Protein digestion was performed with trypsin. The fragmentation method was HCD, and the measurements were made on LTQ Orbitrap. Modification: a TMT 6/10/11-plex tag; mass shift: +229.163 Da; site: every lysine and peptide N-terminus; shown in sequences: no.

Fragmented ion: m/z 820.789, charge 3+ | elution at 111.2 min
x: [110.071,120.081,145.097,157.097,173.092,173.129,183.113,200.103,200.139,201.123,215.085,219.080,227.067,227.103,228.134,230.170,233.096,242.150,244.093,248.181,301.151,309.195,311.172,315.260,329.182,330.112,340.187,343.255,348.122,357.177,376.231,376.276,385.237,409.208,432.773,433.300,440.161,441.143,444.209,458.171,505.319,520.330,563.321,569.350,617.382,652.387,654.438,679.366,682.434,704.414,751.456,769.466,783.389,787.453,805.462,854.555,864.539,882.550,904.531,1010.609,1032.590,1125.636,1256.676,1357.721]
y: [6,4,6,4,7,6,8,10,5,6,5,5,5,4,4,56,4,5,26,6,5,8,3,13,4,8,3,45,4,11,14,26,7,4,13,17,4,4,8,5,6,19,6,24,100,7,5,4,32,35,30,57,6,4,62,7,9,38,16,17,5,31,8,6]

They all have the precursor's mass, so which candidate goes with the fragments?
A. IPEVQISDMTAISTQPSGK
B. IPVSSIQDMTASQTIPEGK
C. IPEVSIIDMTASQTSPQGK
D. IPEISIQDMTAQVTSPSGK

It is D, IPEISIQDMTAQVTSPSGK.

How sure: 0.99
Peak identities: 376.28 [y1]; 433.30 [y2]; 520.33 [y3]; 617.38 [y4]; 309.20 [y4++]; 704.41 [y5]; 805.46 [y6]; 904.53 [y7]; 1032.59 [y8]; 343.26 [b1]; 569.35 [b3]; 682.43 [b4]; 769.47 [b5]; 882.55 [b6]; 1010.61 [b7]; 1125.64 [b8]; 1256.68 [b9]; 1357.72 [b10]; 787.45 [y6-H2O]; 751.46 [b5-H2O]; 864.54 [b6-H2O]; 315.26 [a1]; 654.44 [a4]; 854.56 [a6]; 145.10 [int TA-CO]; 173.09 [int TA]; 173.13 [int IS-CO]; 183.11 [int IS-H2O]; 200.10 [int AQ]; 200.14 [int QV-CO]; 201.12 [int IS]; 215.09 [int MT-H2O]; 227.10 [int PE]; 228.13 [int QV]; 233.10 [int MT]; 242.15 [int IQ]; 244.09 [int QD]; 301.15 [int TAQ]; 311.17 [int SIQ-H2O]; 329.18 [int SIQ]; 330.11 [int DMT-H2O]; 340.19 [int PEI]; 348.12 [int DMT]; 357.18 [int IQD]; 444.21 [int SIQD]; 230.17 [intact tag]